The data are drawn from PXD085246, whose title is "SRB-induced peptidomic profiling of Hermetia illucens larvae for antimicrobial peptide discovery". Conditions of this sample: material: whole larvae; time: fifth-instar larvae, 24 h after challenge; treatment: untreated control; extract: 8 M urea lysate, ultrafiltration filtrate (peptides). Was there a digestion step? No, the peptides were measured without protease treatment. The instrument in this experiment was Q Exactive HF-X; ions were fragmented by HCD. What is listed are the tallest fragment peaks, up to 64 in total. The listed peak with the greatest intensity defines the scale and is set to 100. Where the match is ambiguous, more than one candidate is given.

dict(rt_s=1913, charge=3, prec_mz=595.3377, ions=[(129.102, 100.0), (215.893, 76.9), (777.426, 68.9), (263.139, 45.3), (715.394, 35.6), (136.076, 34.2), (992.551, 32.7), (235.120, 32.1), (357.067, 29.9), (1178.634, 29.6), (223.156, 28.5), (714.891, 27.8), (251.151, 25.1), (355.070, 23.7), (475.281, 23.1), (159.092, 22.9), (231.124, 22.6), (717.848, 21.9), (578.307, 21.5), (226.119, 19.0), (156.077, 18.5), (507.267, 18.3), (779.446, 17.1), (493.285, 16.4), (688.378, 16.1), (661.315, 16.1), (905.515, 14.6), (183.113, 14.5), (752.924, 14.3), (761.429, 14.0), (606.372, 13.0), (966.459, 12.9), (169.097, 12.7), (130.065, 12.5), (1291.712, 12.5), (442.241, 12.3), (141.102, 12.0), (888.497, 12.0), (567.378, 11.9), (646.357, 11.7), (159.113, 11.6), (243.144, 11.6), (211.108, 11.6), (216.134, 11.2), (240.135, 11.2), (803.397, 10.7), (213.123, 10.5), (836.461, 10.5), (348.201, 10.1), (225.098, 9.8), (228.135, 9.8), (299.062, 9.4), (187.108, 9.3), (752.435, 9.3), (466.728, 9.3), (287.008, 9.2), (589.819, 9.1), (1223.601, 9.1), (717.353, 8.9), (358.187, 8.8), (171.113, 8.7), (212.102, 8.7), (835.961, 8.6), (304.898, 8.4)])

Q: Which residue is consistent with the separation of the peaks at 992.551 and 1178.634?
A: With a residue mass of 186.079, tryptophan (W) matches the gap of 186.083.

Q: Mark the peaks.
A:
- 263.139: y2
- 777.426: y7
- 905.515: y8
- 992.551: y9
- 1178.634: y10
- 589.819: y10 2+
- 1291.712: y11
- 646.357: y11 2+
- 714.891: y12 2+
- 835.961: y14 2+
- 228.135: b2
- 493.285: b4
- 606.372: b5
- 761.429: b13 2+
- 888.497: y8-NH3
- 211.108: b2-NH3
- 475.281: b4-H2O
- 752.435: b13-H2O 2+
- 752.924: b13-NH3 2+
- 442.241: int(RSTP)
- 159.092: imm. W
- 715.394: y12 2+ M+1
- 836.461: y14 2+ M+1

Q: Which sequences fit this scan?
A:
1. LNKHIWSKGIRSTPF - 99%